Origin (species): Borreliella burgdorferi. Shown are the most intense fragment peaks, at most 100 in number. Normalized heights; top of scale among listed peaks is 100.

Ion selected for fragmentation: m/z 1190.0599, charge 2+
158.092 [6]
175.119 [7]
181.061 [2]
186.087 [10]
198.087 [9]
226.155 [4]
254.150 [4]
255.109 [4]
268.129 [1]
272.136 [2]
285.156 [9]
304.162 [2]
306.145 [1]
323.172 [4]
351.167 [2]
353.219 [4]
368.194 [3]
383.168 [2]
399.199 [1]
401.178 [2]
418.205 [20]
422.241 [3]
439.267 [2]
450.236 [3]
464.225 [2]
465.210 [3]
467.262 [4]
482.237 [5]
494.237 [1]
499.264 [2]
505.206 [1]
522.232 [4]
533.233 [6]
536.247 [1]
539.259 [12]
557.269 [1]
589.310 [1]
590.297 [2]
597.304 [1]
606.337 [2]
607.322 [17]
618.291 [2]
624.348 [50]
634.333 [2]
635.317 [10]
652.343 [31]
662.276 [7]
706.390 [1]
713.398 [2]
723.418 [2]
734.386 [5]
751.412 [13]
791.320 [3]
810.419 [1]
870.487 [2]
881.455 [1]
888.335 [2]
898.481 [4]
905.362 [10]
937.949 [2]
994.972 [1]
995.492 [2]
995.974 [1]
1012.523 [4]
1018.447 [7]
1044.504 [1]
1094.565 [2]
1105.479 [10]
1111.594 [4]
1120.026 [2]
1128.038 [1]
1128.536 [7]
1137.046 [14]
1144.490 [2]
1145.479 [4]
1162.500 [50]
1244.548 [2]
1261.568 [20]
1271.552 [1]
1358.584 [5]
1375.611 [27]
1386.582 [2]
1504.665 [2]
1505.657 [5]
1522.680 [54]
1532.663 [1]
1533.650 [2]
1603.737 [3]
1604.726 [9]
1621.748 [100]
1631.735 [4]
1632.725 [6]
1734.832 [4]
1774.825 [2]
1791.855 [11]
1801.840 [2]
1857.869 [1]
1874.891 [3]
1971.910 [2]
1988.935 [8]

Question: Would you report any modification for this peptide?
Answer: Yes, report acetylation on the N-terminus and oxidation on M5.

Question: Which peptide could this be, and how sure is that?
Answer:
- (ac)-NAVNM(ox)GIVFNVGSLNEEDNER: 90%

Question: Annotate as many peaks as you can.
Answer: {"y14": 1621.748, "y13": 1522.680, "y10": 1162.500, "y12": 1375.611, "y3": 418.205, "y11": 1261.568, "y16": 1791.855, "y9": 1105.479, "y7": 905.362, "y14-NH3": 1604.726, "internal-AVN": 285.156, "y18-CH4SO": 1988.935, "y1": 175.119, "y8": 1018.447, "y5": 662.276, "y4": 533.233, "y1-NH3": 158.092, "y13-NH3": 1505.657, "y12-NH3": 1358.584, "y10-NH3": 1145.479, "y15": 1734.832, "y6": 791.320, "y14-H2O": 1603.737, "y17-CH4SO": 1874.891, "y10-H2O": 1144.490, "y7-NH3": 888.335, "y2": 304.162, "y3-NH3": 401.178, "y16-NH3": 1774.825, "y13-H2O": 1504.665, "y11-NH3": 1244.548}

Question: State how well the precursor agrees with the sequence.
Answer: The m/z should be 1190.0477 in theory, so the error is +10.2 ppm.